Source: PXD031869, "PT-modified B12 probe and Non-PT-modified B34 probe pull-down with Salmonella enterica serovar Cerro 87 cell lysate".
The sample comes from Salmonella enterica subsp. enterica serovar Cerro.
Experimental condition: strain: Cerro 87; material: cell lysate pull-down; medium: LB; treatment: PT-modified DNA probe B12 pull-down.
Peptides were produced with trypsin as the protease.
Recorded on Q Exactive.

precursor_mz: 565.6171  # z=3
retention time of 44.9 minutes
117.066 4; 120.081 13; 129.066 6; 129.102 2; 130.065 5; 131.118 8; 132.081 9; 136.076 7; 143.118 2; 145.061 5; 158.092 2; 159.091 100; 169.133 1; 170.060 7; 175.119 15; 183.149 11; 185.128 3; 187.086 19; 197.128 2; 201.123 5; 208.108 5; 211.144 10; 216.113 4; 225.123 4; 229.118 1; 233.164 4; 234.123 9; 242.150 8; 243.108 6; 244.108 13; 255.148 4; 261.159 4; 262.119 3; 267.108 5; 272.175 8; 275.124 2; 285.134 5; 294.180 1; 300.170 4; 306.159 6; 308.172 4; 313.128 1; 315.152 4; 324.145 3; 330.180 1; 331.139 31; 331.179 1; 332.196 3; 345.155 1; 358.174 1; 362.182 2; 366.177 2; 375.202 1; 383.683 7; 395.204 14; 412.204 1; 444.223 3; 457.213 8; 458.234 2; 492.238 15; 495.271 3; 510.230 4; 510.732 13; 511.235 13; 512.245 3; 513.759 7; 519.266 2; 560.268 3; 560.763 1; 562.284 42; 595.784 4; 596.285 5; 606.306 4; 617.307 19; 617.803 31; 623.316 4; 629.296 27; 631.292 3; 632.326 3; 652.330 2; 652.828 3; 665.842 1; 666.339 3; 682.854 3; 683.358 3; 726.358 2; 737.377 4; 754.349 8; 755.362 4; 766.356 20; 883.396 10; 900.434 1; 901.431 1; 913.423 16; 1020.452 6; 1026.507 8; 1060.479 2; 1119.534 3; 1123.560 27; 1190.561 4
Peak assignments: 175.119 [y1], 306.159 [y2], 492.238 [y3], 629.296 [y4], 315.152 [y4++], 766.356 [y5], 383.683 [y5++], 913.423 [y6], 457.213 [y6++], 1026.507 [y7], 513.759 [y7++], 1123.560 [y8], 562.284 [y8++], 682.854 [y10++], 145.061 [b2], 331.139 [b3], 444.223 [b4], 158.092 [y1-NH3], 617.803 [y9-NH3++], 313.128 [b3-H2O], 117.066 [a2], 183.149 [PL-CO internal], 211.144 [PL internal], 216.113 [GW-CO internal], 233.164 [LF-CO internal], 242.150 [LQ internal], 244.108 [GW internal], 261.159 [LF internal], 272.175 [WL-CO internal], 275.124 [HH internal], 285.134 [FH internal], 300.170 [WL internal], 324.145 [HW internal], 495.271 [PLFH internal], 632.326 [PLFHH internal], 120.081 [imm(F)], 159.091 [imm(W)], 683.358 [y10++ isotope]
Peptide: SGWLQPLFHHWMR
Est. probability: 0.99
Could also be: -
Chemical formula: C81H111N23O16S
Share of listed intensity explained: 64%
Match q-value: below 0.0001
Neutral mass: 1693.829 Da
Order taken from the database: S1-G2